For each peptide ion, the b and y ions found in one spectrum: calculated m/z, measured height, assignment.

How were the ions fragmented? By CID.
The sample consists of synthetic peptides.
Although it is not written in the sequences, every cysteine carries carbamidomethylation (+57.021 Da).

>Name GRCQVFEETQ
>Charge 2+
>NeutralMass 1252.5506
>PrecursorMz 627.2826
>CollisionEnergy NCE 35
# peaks
214.1299 Th / 26 = b2+
248.1241 Th / 355 = y2+
374.1605 Th / 39 = b3+
377.1667 Th / 184 = y3+
439.2029 Th / 13 = b7++
502.2191 Th / 171 = b4+
503.7242 Th / 118 = b8++
506.2093 Th / 303 = y4+
554.2480 Th / 592 = b9++
598.7719 Th / 39 = y9++
601.2875 Th / 1000 = b5+
653.2777 Th / 619 = y5+
748.3559 Th / 645 = b6+
752.3461 Th / 105 = y6+
877.3985 Th / 710 = b7+
880.4047 Th / 26 = y7+
1006.4411 Th / 776 = b8+
1040.4353 Th / 79 = y8+
1107.4888 Th / 750 = b9+

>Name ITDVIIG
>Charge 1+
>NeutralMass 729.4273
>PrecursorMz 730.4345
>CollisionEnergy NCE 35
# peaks
302.2074 Th / 20 = y3+
330.1660 Th / 40 = b3+
401.2758 Th / 80 = y4+
429.2344 Th / 220 = b4+
542.3184 Th / 860 = b5+
617.3505 Th / 20 = y6+
655.4025 Th / 1000 = b6+

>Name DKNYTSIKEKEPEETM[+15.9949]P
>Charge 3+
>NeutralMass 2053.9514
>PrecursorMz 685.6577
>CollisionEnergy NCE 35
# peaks
244.1292 Th / 20 = b2+
263.1060 Th / 10 = y2+
355.1612 Th / 10 = b6++
521.2354 Th / 20 = b4+
540.2720 Th / 20 = b9++
604.3195 Th / 80 = b10++
617.2870 Th / 30 = y10++
622.2831 Th / 30 = b5+
668.8408 Th / 80 = b11++
673.8290 Th / 60 = y11++
709.3151 Th / 20 = b6+
717.3672 Th / 20 = b12++
719.2916 Th / 30 = y6+
767.8689 Th / 30 = y13++
781.8885 Th / 40 = b13++
822.3992 Th / 30 = b7+
846.4098 Th / 90 = b14++
848.3342 Th / 40 = y7+
849.4006 Th / 70 = y14++
896.9336 Th / 160 = b15++
906.4220 Th / 200 = y15++
950.4942 Th / 10 = b8+
970.4695 Th / 1000 = y16++

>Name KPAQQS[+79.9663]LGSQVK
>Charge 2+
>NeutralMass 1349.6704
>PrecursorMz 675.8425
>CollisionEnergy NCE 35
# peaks
226.1550 Th / 500 = b2+
246.1812 Th / 60 = y2+
297.1921 Th / 90 = b3+
374.2398 Th / 40 = y3+
425.2507 Th / 70 = b4+
461.2718 Th / 90 = y4+
463.7208 Th / 20 = y8++
489.2262 Th / 20 = b9++
518.2933 Th / 350 = y5+
527.7501 Th / 30 = y9++
553.3093 Th / 260 = b5+
563.2686 Th / 580 = y10++
602.7897 Th / 120 = b11++
611.7950 Th / 310 = y11++
631.3774 Th / 420 = y6+
720.3076 Th / 30 = b6+
798.3757 Th / 110 = y7+
833.3917 Th / 80 = b7+
890.4131 Th / 50 = b8+
977.4452 Th / 20 = b9+
1054.4929 Th / 70 = y9+
1105.5038 Th / 90 = b10+
1125.5300 Th / 1000 = y10+
1204.5721 Th / 150 = b11+
1222.5828 Th / 40 = y11+

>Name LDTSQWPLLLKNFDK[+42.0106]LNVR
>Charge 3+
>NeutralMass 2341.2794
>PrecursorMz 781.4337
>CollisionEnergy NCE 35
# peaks
229.1183 Th / 10 = b2+
330.1660 Th / 30 = b3+
388.2303 Th / 20 = y3+
467.2613 Th / 10 = y7++
501.3144 Th / 40 = y4+
524.2827 Th / 20 = y8++
545.2566 Th / 70 = b5+
588.3302 Th / 90 = y9++
644.8723 Th / 110 = y10++
671.4199 Th / 170 = y5+
701.4142 Th / 50 = y11++
705.3930 Th / 200 = b12++
731.3359 Th / 120 = b6+
757.9563 Th / 30 = y12++
786.4468 Th / 30 = y6+
806.4827 Th / 930 = y13++
828.3887 Th / 20 = b7+
836.4407 Th / 60 = b14++
899.5223 Th / 1000 = y14++
921.4935 Th / 10 = b15++
933.5153 Th / 30 = y7+
941.4727 Th / 40 = b8+
963.5516 Th / 310 = y15++
978.0355 Th / 10 = b16++
1007.0676 Th / 310 = y16++
1047.5582 Th / 60 = y8+
1054.5568 Th / 20 = b9+
1057.5914 Th / 490 = y17++
1084.5912 Th / 10 = b18++
1115.1050 Th / 120 = y18++
1167.6409 Th / 30 = b10+

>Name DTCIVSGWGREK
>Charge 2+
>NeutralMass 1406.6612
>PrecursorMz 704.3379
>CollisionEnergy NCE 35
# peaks
217.0819 Th / 24 = b2+
276.1554 Th / 24 = y2+
377.1125 Th / 195 = b3+
410.2090 Th / 24 = y7++
432.2565 Th / 73 = y3+
459.7432 Th / 49 = y8++
489.2780 Th / 244 = y4+
490.1966 Th / 171 = b4+
516.2853 Th / 73 = y9++
566.7639 Th / 49 = b10++
589.2650 Th / 415 = b5+
596.3006 Th / 317 = y10++
631.2852 Th / 171 = b11++
646.8244 Th / 1000 = y11++
675.3573 Th / 390 = y5+
676.2971 Th / 512 = b6+
732.3787 Th / 342 = y6+
733.3185 Th / 171 = b7+
819.4108 Th / 878 = y7+
918.4792 Th / 708 = y8+
919.3978 Th / 317 = b8+
976.4193 Th / 24 = b9+
1031.5632 Th / 195 = y9+
1132.5204 Th / 49 = b10+
1191.5939 Th / 49 = y10+
1261.5630 Th / 146 = b11+

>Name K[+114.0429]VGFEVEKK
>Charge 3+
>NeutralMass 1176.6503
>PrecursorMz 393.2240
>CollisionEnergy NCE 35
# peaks
138.1075 Th / 110 = y2++
147.1128 Th / 110 = y1+
200.1212 Th / 20 = b3++
252.1630 Th / 530 = y4++
273.6554 Th / 20 = b4++
275.2078 Th / 440 = y2+
316.6843 Th / 70 = y5++
338.1767 Th / 380 = b5++
342.2136 Th / 170 = b2+
399.2350 Th / 60 = b3+
404.2504 Th / 280 = y3+
418.7292 Th / 1000 = y7++
452.2322 Th / 170 = b7++
468.2635 Th / 190 = y8++
503.3188 Th / 390 = y4+
516.2797 Th / 60 = b8++
546.3035 Th / 140 = b4+
632.3614 Th / 120 = y5+
675.3461 Th / 270 = b5+
774.4145 Th / 60 = b6+
779.4298 Th / 10 = y6+
836.4512 Th / 50 = y7+
903.4570 Th / 80 = b7+
935.5197 Th / 50 = y8+

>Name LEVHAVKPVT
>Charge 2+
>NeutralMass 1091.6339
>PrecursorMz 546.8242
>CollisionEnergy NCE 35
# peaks
243.1339 Th / 190 = b2+
307.6972 Th / 50 = y6++
316.1867 Th / 370 = y3+
325.1870 Th / 180 = b6++
342.2024 Th / 40 = b3+
376.2267 Th / 450 = y7++
425.7609 Th / 720 = y8++
437.7609 Th / 90 = b8++
444.2816 Th / 240 = y4+
479.2613 Th / 230 = b4+
487.2951 Th / 1000 = b9++
490.2822 Th / 40 = y9++
550.2984 Th / 70 = b5+
614.3872 Th / 350 = y6+
649.3668 Th / 560 = b6+
751.4461 Th / 260 = y7+
777.4617 Th / 170 = b7+
850.5145 Th / 70 = y8+
973.5829 Th / 50 = b9+

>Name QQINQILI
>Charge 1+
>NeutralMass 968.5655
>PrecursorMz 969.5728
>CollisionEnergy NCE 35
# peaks
484.2514 Th / 20 = b4+
486.3286 Th / 30 = y4+
600.3715 Th / 20 = y5+
612.3100 Th / 90 = b5+
713.4556 Th / 30 = y6+
725.3940 Th / 590 = b6+
838.4781 Th / 1000 = b7+
841.5142 Th / 60 = y7+

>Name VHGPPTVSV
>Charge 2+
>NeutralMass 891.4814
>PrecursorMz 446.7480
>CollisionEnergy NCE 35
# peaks
205.1183 Th / 590 = y2+
237.1346 Th / 20 = b2+
244.6344 Th / 10 = b5++
294.1561 Th / 30 = b3+
304.1867 Th / 60 = y3+
344.6925 Th / 100 = b7++
388.2085 Th / 410 = b8++
391.2088 Th / 410 = b4+
397.2138 Th / 20 = y8++
405.2344 Th / 20 = y4+
488.2616 Th / 10 = b5+
589.3093 Th / 100 = b6+
599.3399 Th / 20 = y6+
656.3614 Th / 20 = y7+
688.3777 Th / 1000 = b7+
775.4097 Th / 230 = b8+

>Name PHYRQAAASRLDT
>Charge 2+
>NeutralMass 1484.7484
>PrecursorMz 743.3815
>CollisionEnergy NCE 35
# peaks
235.0925 Th / 10 = y2+
554.2834 Th / 20 = b4+
569.7969 Th / 70 = b10++
626.3256 Th / 40 = y11++
683.8524 Th / 1000 = b12++
694.8551 Th / 20 = y12++
824.4162 Th / 20 = b7+
895.4533 Th / 10 = b8+
932.4796 Th / 20 = y9+

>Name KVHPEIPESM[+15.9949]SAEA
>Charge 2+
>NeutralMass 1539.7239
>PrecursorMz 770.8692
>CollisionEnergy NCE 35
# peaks
365.2296 Th / 130 = b3+
582.7896 Th / 30 = b10++
591.3250 Th / 50 = b5+
611.2341 Th / 30 = y6+
626.3055 Th / 70 = b11++
661.8241 Th / 440 = b12++
704.4090 Th / 690 = b6+
706.8218 Th / 20 = y13++
726.3454 Th / 1000 = b13++
740.2767 Th / 20 = y7+
801.4617 Th / 20 = b7+
837.3295 Th / 620 = y8+
930.5043 Th / 80 = b8+
950.4135 Th / 50 = y9+
1017.5364 Th / 20 = b9+
1164.5718 Th / 60 = b10+
1176.5089 Th / 270 = y11+
1251.6038 Th / 10 = b11+
1313.5677 Th / 30 = y12+
1322.6409 Th / 40 = b12+